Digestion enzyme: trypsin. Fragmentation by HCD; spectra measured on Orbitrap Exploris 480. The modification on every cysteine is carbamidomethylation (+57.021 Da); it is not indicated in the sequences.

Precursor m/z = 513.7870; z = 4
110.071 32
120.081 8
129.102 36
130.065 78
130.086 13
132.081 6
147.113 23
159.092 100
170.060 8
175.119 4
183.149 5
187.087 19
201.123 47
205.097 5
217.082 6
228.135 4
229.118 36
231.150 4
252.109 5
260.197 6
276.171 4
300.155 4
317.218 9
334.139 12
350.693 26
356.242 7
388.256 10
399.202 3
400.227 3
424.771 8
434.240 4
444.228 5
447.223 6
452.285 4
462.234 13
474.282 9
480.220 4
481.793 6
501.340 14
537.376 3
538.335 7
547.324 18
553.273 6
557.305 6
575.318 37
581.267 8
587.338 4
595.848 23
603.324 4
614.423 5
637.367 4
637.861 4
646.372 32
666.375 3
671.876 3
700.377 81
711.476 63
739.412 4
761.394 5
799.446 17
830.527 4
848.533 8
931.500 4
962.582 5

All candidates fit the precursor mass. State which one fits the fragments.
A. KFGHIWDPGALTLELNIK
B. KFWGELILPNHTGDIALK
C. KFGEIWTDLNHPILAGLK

KFGEIWTDLNHPILAGLK, choice C. Tally of matched b and y ions: 3 for A, 5 for B and 20 for C.

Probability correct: 99%
Fragment assignments: 110.071 imm H, 120.081 imm F, 129.102 y1-18, 130.086 y1-17, 147.113 y1, 159.092 imm W, 201.123 internal-DL-28, 205.097 internal-FG, 217.082 internal-TD, 228.135 internal-LN, 229.118 internal-DL, 252.109 internal-NH, 260.197 y2, 276.171 b2, 300.155 internal-GEI, 317.218 y3, 334.139 internal-FGE, 356.242 y7^2, 388.256 y4, 424.771 y8^2, 434.240 a4, 444.228 b4-18, 447.223 internal-FGEI, 452.285 internal-PILAG, 462.234 b4, 480.220 internal-DLNH, 481.793 y9^2, 501.340 y5, 538.335 y10^2, 547.324 a5, 557.305 b5-18, 575.318 b5, 587.338 y11-17^2, 595.848 y11^2, 614.423 y6, 637.367 y12-18^2, 637.861 y12-17^2, 646.372 y12^2, 711.476 y7, 739.412 y13^2, 761.394 b6, 848.533 y8, 962.582 y9